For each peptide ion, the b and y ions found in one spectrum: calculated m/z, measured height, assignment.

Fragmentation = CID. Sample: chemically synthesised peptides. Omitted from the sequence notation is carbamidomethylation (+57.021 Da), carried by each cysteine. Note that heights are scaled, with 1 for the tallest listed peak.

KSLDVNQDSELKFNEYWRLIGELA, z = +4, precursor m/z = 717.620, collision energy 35
pico 203.139 intens. 0.003 <y2>,
pico 216.134 intens. 0.001 <b2>,
pico 272.160 intens. 0.002 <b5^2>,
pico 329.182 intens. 0.003 <b6^2>,
pico 329.218 intens. 0.003 <b3>,
pico 332.182 intens. 0.003 <y3>,
pico 386.240 intens. 0.001 <y7^2>,
pico 389.203 intens. 0.022 <y4>,
pico 393.211 intens. 0.002 <b7^2>,
pico 444.245 intens. 0.003 <b4>,
pico 450.725 intens. 0.001 <b8^2>,
pico 453.237 intens. 0.001 <b12^3>,
pico 479.279 intens. 0.001 <y8^2>,
pico 494.241 intens. 0.002 <b9^2>,
pico 502.260 intens. 0.006 <b13^3>,
pico 502.287 intens. 0.006 <y5>,
pico 540.274 intens. 0.003 <b14^3>,
pico 543.314 intens. 0.004 <b5>,
pico 558.762 intens. 0.005 <b10^2>,
pico 583.288 intens. 0.008 <b15^3>,
pico 584.654 intens. 0.008 <y14^3>,
pico 615.304 intens. 0.018 <b11^2>,
pico 615.371 intens. 0.018 <y6>,
pico 625.332 intens. 0.007 <y10^2>,
pico 627.668 intens. 0.021 <y15^3>,
pico 637.643 intens. 0.009 <b16^3>,
pico 656.679 intens. 0.003 <y16^3>,
pico 657.357 intens. 0.002 <b6>,
pico 679.352 intens. 0.004 <b12^2>,
pico 682.354 intens. 0.024 <y11^2>,
pico 699.669 intens. 0.032 <b17^3>,
pico 737.708 intens. 0.001 <y18^3>,
pico 751.703 intens. 0.032 <b18^3>,
pico 771.472 intens. 0.005 <y7>,
pico 785.415 intens. 0.002 <b7>,
pico 789.397 intens. 0.039 <b19^3>,
pico 808.745 intens. 0.003 <y20^3>,
pico 809.907 intens. 0.002 <b14^2>,
pico 819.936 intens. 0.003 <y13^2>,
pico 827.092 intens. 0.452 <b20^3>,
pico 846.099 intens. 0.080 <b21^3>,
pico 847.087 intens. 0.012 <y21^3>,
pico 874.429 intens. 0.029 <b15^2>,
pico 876.478 intens. 0.005 <y14^2>,
pico 884.782 intens. 0.002 <y22^3>,
pico 889.113 intens. 1.000 <b22^3>,
pico 900.442 intens. 0.004 <b8>,
pico 913.792 intens. 0.003 <y23^3>,
pico 926.808 intens. 0.392 <b23^3>,
pico 940.999 intens. 0.004 <y15^2>,
pico 955.960 intens. 0.015 <b16^2>,
pico 957.552 intens. 0.010 <y8>,
pico 984.515 intens. 0.004 <y16^2>,
pico 987.474 intens. 0.002 <b9>,
pico 1042.028 intens. 0.001 <y17^2>,
pico 1116.517 intens. 0.002 <b10>,
pico 1120.615 intens. 0.002 <y9>,
pico 1127.050 intens. 0.001 <b18^2>,
pico 1163.079 intens. 0.001 <y19^2>,
pico 1183.592 intens. 0.001 <b19^2>,
pico 1229.601 intens. 0.002 <b11>,
pico 1268.645 intens. 0.001 <b21^2>,
pico 1270.127 intens. 0.002 <y21^2>,
pico 1333.167 intens. 0.001 <b22^2>,
pico 1357.696 intens. 0.001 <b12>

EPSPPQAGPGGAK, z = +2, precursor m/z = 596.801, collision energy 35
pico 218.150 intens. 0.021 <y2>,
pico 227.103 intens. 0.010 <b2>,
pico 275.171 intens. 0.031 <y3>,
pico 279.156 intens. 0.003 <y7^2>,
pico 314.135 intens. 0.009 <b3>,
pico 332.193 intens. 0.008 <y4>,
pico 343.185 intens. 0.003 <y8^2>,
pico 411.187 intens. 0.059 <b4>,
pico 429.246 intens. 0.159 <y5>,
pico 440.238 intens. 1.000 <y10^2>,
pico 483.754 intens. 0.452 <y11^2>,
pico 486.267 intens. 0.528 <y6>,
pico 508.240 intens. 0.017 <b5>,
pico 532.280 intens. 0.047 <y12^2>,
pico 557.304 intens. 0.440 <y7>,
pico 636.299 intens. 0.004 <b6>,
pico 685.363 intens. 0.065 <y8>,
pico 707.336 intens. 0.006 <b7>,
pico 764.357 intens. 0.020 <b8>,
pico 782.416 intens. 0.141 <y9>,
pico 861.410 intens. 0.007 <b9>,
pico 879.468 intens. 0.074 <y10>,
pico 918.432 intens. 0.012 <b10>,
pico 966.500 intens. 0.062 <y11>,
pico 975.453 intens. 0.002 <b11>,
pico 1046.490 intens. 0.021 <b12>,
pico 1063.553 intens. 0.001 <y12>

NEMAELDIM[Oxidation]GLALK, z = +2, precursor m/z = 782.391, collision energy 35
pico 244.093 intens. 0.213 <b2>,
pico 260.197 intens. 0.154 <y2>,
pico 331.234 intens. 0.662 <y3>,
pico 375.133 intens. 0.429 <b3>,
pico 381.233 intens. 0.039 <y7^2>,
pico 444.318 intens. 0.239 <y4>,
pico 446.170 intens. 0.204 <b4>,
pico 495.289 intens. 0.052 <y9^2>,
pico 501.340 intens. 0.875 <y5>,
pico 575.213 intens. 0.335 <b5>,
pico 595.328 intens. 0.062 <y11^2>,
pico 648.375 intens. 0.343 <y6>,
pico 660.849 intens. 0.492 <y12^2>,
pico 688.297 intens. 0.398 <b6>,
pico 725.370 intens. 0.204 <y13^2>,
pico 761.459 intens. 0.510 <y7>,
pico 803.324 intens. 0.173 <b7>,
pico 876.486 intens. 1.000 <y8>,
pico 916.408 intens. 0.215 <b8>,
pico 989.570 intens. 0.807 <y9>,
pico 1063.443 intens. 0.444 <b9>,
pico 1118.613 intens. 0.940 <y10>,
pico 1120.465 intens. 0.229 <b10>,
pico 1189.650 intens. 0.673 <y11>,
pico 1233.549 intens. 0.806 <b11>,
pico 1304.586 intens. 0.454 <b12>,
pico 1320.690 intens. 0.603 <y12>,
pico 1417.670 intens. 0.347 <b13>,
pico 1449.733 intens. 0.004 <y13>

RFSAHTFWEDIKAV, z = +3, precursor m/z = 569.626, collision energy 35
pico 189.123 intens. 0.042 <y2>,
pico 196.108 intens. 0.001 <b3^2>,
pico 273.168 intens. 0.004 <y5^2>,
pico 300.156 intens. 0.064 <b5^2>,
pico 304.177 intens. 0.003 <b2>,
pico 317.218 intens. 0.045 <y3>,
pico 350.680 intens. 0.154 <b6^2>,
pico 391.209 intens. 0.014 <b3>,
pico 424.214 intens. 0.223 <b7^2>,
pico 430.302 intens. 0.218 <y4>,
pico 462.246 intens. 0.093 <b4>,
pico 504.263 intens. 0.027 <y8^2>,
pico 517.254 intens. 0.123 <b8^2>,
pico 545.329 intens. 0.069 <y5>,
pico 554.787 intens. 0.097 <y9^2>,
pico 581.775 intens. 0.099 <b9^2>,
pico 599.305 intens. 0.114 <b5>,
pico 623.317 intens. 0.007 <y10^2>,
pico 639.289 intens. 1.000 <b10^2>,
pico 674.372 intens. 0.078 <y6>,
pico 695.831 intens. 0.238 <b11^2>,
pico 700.353 intens. 0.037 <b6>,
pico 702.351 intens. 0.008 <y12^2>,
pico 759.878 intens. 0.232 <b12^2>,
pico 795.397 intens. 0.073 <b13^2>,
pico 847.421 intens. 0.055 <b7>,
pico 860.451 intens. 0.167 <y7>,
pico 1007.520 intens. 0.045 <y8>,
pico 1033.500 intens. 0.009 <b8>,
pico 1108.567 intens. 0.017 <y9>,
pico 1162.543 intens. 0.006 <b9>,
pico 1277.570 intens. 0.007 <b10>,
pico 1316.663 intens. 0.001 <y11>,
pico 1390.654 intens. 0.012 <b11>

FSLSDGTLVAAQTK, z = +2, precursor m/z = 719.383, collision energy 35
pico 235.108 intens. 0.029 <b2>,
pico 248.160 intens. 0.072 <y2>,
pico 348.192 intens. 0.021 <b3>,
pico 365.727 intens. 0.001 <y7^2>,
pico 376.219 intens. 0.130 <y3>,
pico 435.224 intens. 0.080 <b4>,
pico 447.256 intens. 0.495 <y4>,
pico 502.275 intens. 0.006 <y10^2>,
pico 518.293 intens. 1.000 <y5>,
pico 545.791 intens. 0.008 <y11^2>,
pico 550.251 intens. 0.180 <b5>,
pico 602.333 intens. 0.266 <y12^2>,
pico 607.272 intens. 0.038 <b6>,
pico 617.362 intens. 0.610 <y6>,
pico 645.849 intens. 0.070 <y13^2>,
pico 708.320 intens. 0.075 <b7>,
pico 730.446 intens. 0.375 <y7>,
pico 821.404 intens. 0.147 <b8>,
pico 831.493 intens. 0.142 <y8>,
pico 888.515 intens. 0.583 <y9>,
pico 920.472 intens. 0.289 <b9>,
pico 991.509 intens. 0.207 <b10>,
pico 1003.542 intens. 0.395 <y10>,
pico 1062.547 intens. 0.118 <b11>,
pico 1090.574 intens. 0.536 <y11>,
pico 1190.605 intens. 0.113 <b12>,
pico 1203.658 intens. 0.139 <y12>,
pico 1290.690 intens. 0.027 <y13>,
pico 1291.653 intens. 0.058 <b13>

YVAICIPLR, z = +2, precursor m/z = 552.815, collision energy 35
pico 175.119 intens. 0.008 <y1>,
pico 263.139 intens. 0.305 <b2>,
pico 288.203 intens. 0.009 <y2>,
pico 329.689 intens. 0.033 <y5^2>,
pico 334.176 intens. 0.236 <b3>,
pico 385.256 intens. 0.254 <y3>,
pico 386.231 intens. 0.036 <y6^2>,
pico 421.749 intens. 0.200 <y7^2>,
pico 447.260 intens. 0.215 <b4>,
pico 471.284 intens. 0.020 <y8^2>,
pico 498.340 intens. 0.151 <y4>,
pico 607.291 intens. 0.104 <b5>,
pico 658.370 intens. 0.688 <y5>,
pico 720.375 intens. 0.157 <b6>,
pico 771.455 intens. 0.273 <y6>,
pico 817.428 intens. 0.007 <b7>,
pico 842.492 intens. 1.000 <y7>,
pico 930.512 intens. 0.016 <b8>,
pico 941.560 intens. 0.005 <y8>

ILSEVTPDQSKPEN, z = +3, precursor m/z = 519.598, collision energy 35
pico 227.175 intens. 0.096 <b2>,
pico 244.129 intens. 0.004 <y4^2>,
pico 262.103 intens. 0.001 <y2>,
pico 314.207 intens. 0.017 <b3>,
pico 351.674 intens. 0.022 <y6^2>,
pico 359.156 intens. 0.012 <y3>,
pico 409.188 intens. 0.025 <y7^2>,
pico 443.250 intens. 0.022 <b4>,
pico 457.714 intens. 0.121 <y8^2>,
pico 487.251 intens. 0.141 <y4>,
pico 508.238 intens. 1.000 <y9^2>,
pico 542.318 intens. 0.085 <b5>,
pico 557.772 intens. 0.005 <y10^2>,
pico 574.283 intens. 0.028 <y5>,
pico 599.819 intens. 0.001 <b11^2>,
pico 622.294 intens. 0.008 <y11^2>,
pico 643.366 intens. 0.069 <b6>,
pico 648.346 intens. 0.052 <b12^2>,
pico 665.810 intens. 0.232 <y12^2>,
pico 702.342 intens. 0.016 <y6>,
pico 712.867 intens. 0.023 <b13^2>,
pico 722.352 intens. 0.011 <y13^2>,
pico 740.419 intens. 0.012 <b7>,
pico 817.369 intens. 0.007 <y7>,
pico 855.446 intens. 0.010 <b8>,
pico 914.421 intens. 0.006 <y8>,
pico 1015.469 intens. 0.001 <y9>

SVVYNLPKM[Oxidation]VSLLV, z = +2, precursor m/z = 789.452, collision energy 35
pico 231.170 intens. 0.017 <y2>,
pico 286.176 intens. 0.015 <b3>,
pico 344.254 intens. 0.007 <y3>,
pico 403.246 intens. 0.001 <y7^2>,
pico 431.286 intens. 0.019 <y4>,
pico 449.239 intens. 0.017 <b4>,
pico 451.261 intens. 0.002 <b8^2>,
pico 451.773 intens. 0.002 <y8^2>,
pico 508.315 intens. 0.001 <y9^2>,
pico 524.778 intens. 0.009 <b9^2>,
pico 530.355 intens. 0.004 <y5>,
pico 563.282 intens. 0.028 <b5>,
pico 565.336 intens. 0.011 <y10^2>,
pico 574.313 intens. 0.027 <b10^2>,
pico 617.829 intens. 0.084 <b11^2>,
pico 646.868 intens. 0.018 <y11^2>,
pico 674.371 intens. 0.597 <b12^2>,
pico 676.366 intens. 0.121 <b6>,
pico 677.390 intens. 0.024 <y6>,
pico 696.402 intens. 0.006 <y12^2>,
pico 730.913 intens. 1.000 <b13^2>,
pico 773.419 intens. 0.005 <b7>,
pico 805.485 intens. 0.004 <y7>,
pico 901.514 intens. 0.009 <b8>,
pico 902.538 intens. 0.153 <y8>,
pico 1015.622 intens. 0.028 <y9>,
pico 1048.550 intens. 0.016 <b9>,
pico 1129.665 intens. 0.023 <y10>,
pico 1147.618 intens. 0.068 <b10>,
pico 1234.650 intens. 0.048 <b11>,
pico 1292.728 intens. 0.010 <y11>,
pico 1347.734 intens. 0.162 <b12>,
pico 1391.797 intens. 0.001 <y12>,
pico 1460.818 intens. 0.002 <b13>

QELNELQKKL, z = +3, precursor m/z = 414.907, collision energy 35
pico 132.102 intens. 0.020 <y1>,
pico 258.108 intens. 0.050 <b2>,
pico 260.197 intens. 0.012 <y2>,
pico 315.221 intens. 0.197 <y5^2>,
pico 371.193 intens. 0.096 <b3>,
pico 379.742 intens. 0.300 <y6^2>,
pico 388.292 intens. 0.010 <y3>,
pico 436.764 intens. 0.977 <y7^2>,
pico 485.235 intens. 0.116 <b4>,
pico 492.261 intens. 0.004 <b8^2>,
pico 493.306 intens. 1.000 <y8^2>,
pico 516.350 intens. 0.041 <y4>,
pico 556.309 intens. 0.148 <b9^2>,
pico 557.827 intens. 0.095 <y9^2>,
pico 614.278 intens. 0.639 <b5>,
pico 629.434 intens. 0.011 <y5>,
pico 727.362 intens. 0.003 <b6>,
pico 855.421 intens. 0.002 <b7>

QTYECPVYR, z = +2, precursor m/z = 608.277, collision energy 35
pico 175.119 intens. 0.026 <y1>,
pico 230.114 intens. 0.049 <b2>,
pico 267.655 intens. 0.012 <y4^2>,
pico 338.182 intens. 0.269 <y2>,
pico 347.671 intens. 0.041 <y5^2>,
pico 393.177 intens. 0.021 <b3>,
pico 412.192 intens. 0.058 <y6^2>,
pico 437.251 intens. 0.046 <y3>,
pico 493.724 intens. 0.175 <y7^2>,
pico 522.219 intens. 0.163 <b4>,
pico 534.303 intens. 1.000 <y4>,
pico 544.247 intens. 0.035 <y8^2>,
pico 682.250 intens. 0.038 <b5>,
pico 694.334 intens. 0.682 <y5>,
pico 779.303 intens. 0.012 <b6>,
pico 823.377 intens. 0.199 <y6>,
pico 878.371 intens. 0.017 <b7>,
pico 986.440 intens. 0.212 <y7>,
pico 1041.435 intens. 0.015 <b8>,
pico 1087.488 intens. 0.014 <y8>

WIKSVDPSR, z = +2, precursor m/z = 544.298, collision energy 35
pico 175.119 intens. 0.035 <y1>,
pico 258.152 intens. 0.005 <b4^2>,
pico 262.151 intens. 0.023 <y2>,
pico 287.153 intens. 0.002 <y5^2>,
pico 300.171 intens. 0.087 <b2>,
pico 307.687 intens. 0.002 <b5^2>,
pico 330.669 intens. 0.004 <y6^2>,
pico 359.204 intens. 1.000 <y3>,
pico 365.200 intens. 0.019 <b6^2>,
pico 394.717 intens. 0.376 <y7^2>,
pico 413.727 intens. 0.470 <b7^2>,
pico 428.266 intens. 0.034 <b3>,
pico 451.259 intens. 0.043 <y8^2>,
pico 457.243 intens. 0.018 <b8^2>,
pico 474.231 intens. 0.066 <y4>,
pico 515.298 intens. 0.064 <b4>,
pico 573.299 intens. 0.077 <y5>,
pico 614.366 intens. 0.029 <b5>,
pico 660.331 intens. 0.444 <y6>,
pico 729.393 intens. 0.677 <b6>,
pico 788.426 intens. 0.391 <y7>,
pico 826.446 intens. 0.084 <b7>,
pico 901.510 intens. 0.019 <y8>,
pico 913.478 intens. 0.014 <b8>

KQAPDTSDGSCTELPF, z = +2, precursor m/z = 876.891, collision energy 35
pico 263.139 intens. 0.196 <y2>,
pico 328.198 intens. 0.034 <b3>,
pico 376.223 intens. 0.058 <y3>,
pico 422.196 intens. 0.002 <b8^2>,
pico 425.251 intens. 0.016 <b4>,
pico 494.223 intens. 0.005 <b10^2>,
pico 505.266 intens. 0.006 <y4>,
pico 540.278 intens. 0.017 <b5>,
pico 574.238 intens. 0.004 <b11^2>,
pico 606.313 intens. 0.014 <y5>,
pico 641.325 intens. 0.034 <b6>,
pico 689.283 intens. 0.022 <b13^2>,
pico 728.357 intens. 0.058 <b7>,
pico 745.825 intens. 0.221 <b14^2>,
pico 766.344 intens. 0.022 <y6>,
pico 794.351 intens. 0.315 <b15^2>,
pico 843.384 intens. 0.070 <b8>,
pico 853.376 intens. 0.014 <y7>,
pico 900.406 intens. 0.021 <b9>,
pico 910.398 intens. 0.025 <y8>,
pico 987.438 intens. 0.037 <b10>,
pico 1025.424 intens. 0.019 <y9>,
pico 1112.456 intens. 0.018 <y10>,
pico 1147.468 intens. 0.024 <b11>,
pico 1213.504 intens. 0.020 <y11>,
pico 1248.516 intens. 0.021 <b12>,
pico 1328.531 intens. 0.005 <y12>,
pico 1377.559 intens. 0.122 <b13>,
pico 1425.584 intens. 0.077 <y13>,
pico 1490.643 intens. 1.000 <b14>,
pico 1496.621 intens. 0.010 <y14>,
pico 1624.680 intens. 0.001 <y15>